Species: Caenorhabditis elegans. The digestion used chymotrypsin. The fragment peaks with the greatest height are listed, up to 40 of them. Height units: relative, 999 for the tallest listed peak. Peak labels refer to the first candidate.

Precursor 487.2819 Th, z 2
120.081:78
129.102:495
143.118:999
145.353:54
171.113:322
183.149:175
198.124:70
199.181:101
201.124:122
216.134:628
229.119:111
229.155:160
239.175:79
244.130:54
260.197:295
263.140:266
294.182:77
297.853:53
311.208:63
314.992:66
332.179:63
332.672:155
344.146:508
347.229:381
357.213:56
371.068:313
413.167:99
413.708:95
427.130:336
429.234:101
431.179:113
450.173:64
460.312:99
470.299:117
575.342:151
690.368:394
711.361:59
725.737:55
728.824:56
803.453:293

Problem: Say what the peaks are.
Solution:
mz,ion
143.118,a2
171.113,b2
260.197,y2
344.146,internal LDD
347.229,y3
431.179,internal DDIS
460.312,y4
575.342,y5
690.368,y6
803.453,y7

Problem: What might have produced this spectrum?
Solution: GLLDDISKL (0.99)

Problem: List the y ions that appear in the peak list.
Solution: y2, y3, y4, y5, y6 and y7.

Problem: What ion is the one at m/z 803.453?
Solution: m/z 803.453 = y7; the last 7 residues (LDDISKL), charge 1+.

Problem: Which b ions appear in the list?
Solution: b2.

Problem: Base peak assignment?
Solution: m/z 143.118 = a2; the first 2 residues (GL), charge 1+, minus CO.